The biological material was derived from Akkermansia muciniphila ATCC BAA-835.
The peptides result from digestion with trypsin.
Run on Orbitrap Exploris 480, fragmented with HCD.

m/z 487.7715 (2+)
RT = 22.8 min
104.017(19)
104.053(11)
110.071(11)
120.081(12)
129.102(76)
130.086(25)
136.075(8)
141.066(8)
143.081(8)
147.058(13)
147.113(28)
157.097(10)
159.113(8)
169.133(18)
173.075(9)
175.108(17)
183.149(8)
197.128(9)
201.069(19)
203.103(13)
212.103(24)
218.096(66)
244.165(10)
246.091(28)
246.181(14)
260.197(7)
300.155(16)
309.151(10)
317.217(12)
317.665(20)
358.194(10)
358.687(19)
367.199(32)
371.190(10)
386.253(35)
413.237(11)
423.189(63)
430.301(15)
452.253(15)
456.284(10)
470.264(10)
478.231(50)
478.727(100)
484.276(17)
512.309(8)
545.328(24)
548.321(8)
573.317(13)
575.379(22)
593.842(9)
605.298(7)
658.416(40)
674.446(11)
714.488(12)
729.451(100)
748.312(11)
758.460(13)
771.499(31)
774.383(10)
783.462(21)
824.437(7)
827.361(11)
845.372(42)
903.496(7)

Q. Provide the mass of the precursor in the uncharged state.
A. 973.528 Da. Working: subtract the proton mass 1.00728 from the m/z, then multiply by 2.

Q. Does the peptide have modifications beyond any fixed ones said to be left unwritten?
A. Yes. Modification(s): propionamide on C2.

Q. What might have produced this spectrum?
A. {"AC[Propionamide]AIDLAVK": "90%"}

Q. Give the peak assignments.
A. 129.102 y1-H2O | 130.086 y1-NH3 | 147.113 y1 | 218.096 a2 | 246.091 b2 | 246.181 y2 | 300.155 AID internal | 317.217 y3 | 413.237 AIDL internal | 430.301 y4 | 452.253 y8^2 | 545.328 y5 | 658.416 y6 | 729.451 y7 | 903.496 y8